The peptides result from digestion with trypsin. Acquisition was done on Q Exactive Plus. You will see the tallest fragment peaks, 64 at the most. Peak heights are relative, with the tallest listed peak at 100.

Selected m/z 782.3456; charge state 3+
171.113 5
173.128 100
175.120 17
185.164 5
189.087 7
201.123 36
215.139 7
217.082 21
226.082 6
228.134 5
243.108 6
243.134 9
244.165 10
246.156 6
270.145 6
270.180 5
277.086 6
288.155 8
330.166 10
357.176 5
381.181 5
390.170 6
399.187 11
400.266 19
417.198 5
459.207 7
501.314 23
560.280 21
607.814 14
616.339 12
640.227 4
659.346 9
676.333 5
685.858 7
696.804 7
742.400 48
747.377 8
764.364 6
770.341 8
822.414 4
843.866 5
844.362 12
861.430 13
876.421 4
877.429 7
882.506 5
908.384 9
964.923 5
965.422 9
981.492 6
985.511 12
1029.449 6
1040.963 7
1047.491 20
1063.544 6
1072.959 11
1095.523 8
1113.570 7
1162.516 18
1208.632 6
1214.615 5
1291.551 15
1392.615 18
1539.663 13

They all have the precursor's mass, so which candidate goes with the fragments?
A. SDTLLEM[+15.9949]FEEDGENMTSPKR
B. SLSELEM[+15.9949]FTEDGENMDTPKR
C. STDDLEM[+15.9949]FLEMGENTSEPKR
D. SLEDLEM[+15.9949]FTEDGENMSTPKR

B
b and y ions matched to peaks: 10 for A, 21 for B, 4 for C and 6 for D.

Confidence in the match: 99%
Annotated peaks: 173.128 is a2 | 175.120 is y1 | 189.087 is SE-CO internal | 201.123 is b2 | 215.139 is EL-CO internal | 217.082 is SE internal | 243.134 is EL internal | 270.145 is b3-H2O | 277.086 is EM[+15.9949] internal | 288.155 is b3 | 330.166 is LSE internal | 390.170 is LEM[+15.9949] internal | 399.187 is b4-H2O | 400.266 is y3 | 417.198 is b4 | 459.207 is SELE internal | 501.314 is y4 | 616.339 is y5 | 696.804 is y12^2 | 747.377 is y6 | 770.341 is y13^2 | 843.866 is y14^2 | 861.430 is y7 | 908.384 is y15^2 | 964.923 is y16^2 | 965.422 is y16^2 13C | 1029.449 is y17^2 | 1040.963 is y18-CH4SO^2 | 1047.491 is y9 | 1072.959 is y18^2 | 1162.516 is y10 | 1291.551 is y11 | 1392.615 is y12 | 1539.663 is y13